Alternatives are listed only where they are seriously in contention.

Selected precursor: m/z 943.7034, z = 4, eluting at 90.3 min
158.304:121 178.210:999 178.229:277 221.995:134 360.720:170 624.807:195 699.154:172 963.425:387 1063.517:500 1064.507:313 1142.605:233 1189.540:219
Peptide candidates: {"YLYHGNTNPELAFESAK(gg)ILC(cam)C(cam)ISC(cam)NSNIQIK": "60%"}
Observed mass: 3770.784 Da
Marked peaks:
1063.517 → y9
963.425 → b8
1189.540 → b10

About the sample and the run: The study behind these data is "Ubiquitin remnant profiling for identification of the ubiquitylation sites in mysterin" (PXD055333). The sample under study is from Homo sapiens. Sample details: strain: HEK293T; material: cells; extract: K-ε-GG ubiquitin remnant peptide enrichment. Digested with trypsin. Fragmentation: HCD; instrument: Orbitrap Fusion Lumos.